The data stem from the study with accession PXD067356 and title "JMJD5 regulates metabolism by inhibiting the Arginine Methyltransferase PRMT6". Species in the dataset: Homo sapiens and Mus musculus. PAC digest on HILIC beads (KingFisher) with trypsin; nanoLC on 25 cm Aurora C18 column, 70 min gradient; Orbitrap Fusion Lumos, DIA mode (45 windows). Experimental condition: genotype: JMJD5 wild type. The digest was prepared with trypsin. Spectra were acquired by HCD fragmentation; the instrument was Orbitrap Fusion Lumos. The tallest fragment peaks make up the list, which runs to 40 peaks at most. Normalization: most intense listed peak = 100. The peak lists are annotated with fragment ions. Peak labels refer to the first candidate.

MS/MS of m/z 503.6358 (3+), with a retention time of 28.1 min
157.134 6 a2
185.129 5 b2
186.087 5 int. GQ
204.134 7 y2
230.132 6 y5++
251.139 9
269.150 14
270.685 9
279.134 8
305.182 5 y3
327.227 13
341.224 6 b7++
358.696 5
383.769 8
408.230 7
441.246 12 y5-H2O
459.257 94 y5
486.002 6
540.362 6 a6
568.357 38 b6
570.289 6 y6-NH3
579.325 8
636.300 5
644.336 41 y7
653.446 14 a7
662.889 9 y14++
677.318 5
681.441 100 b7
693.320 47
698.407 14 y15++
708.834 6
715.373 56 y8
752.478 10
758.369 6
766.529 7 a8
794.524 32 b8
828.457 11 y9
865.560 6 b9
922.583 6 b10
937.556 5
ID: IAGRAVLIAGQPGTGK 99%
Mods: none
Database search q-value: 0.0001
Residues whose order the peaks leave open: G3-V6, P12-G13, G15-K16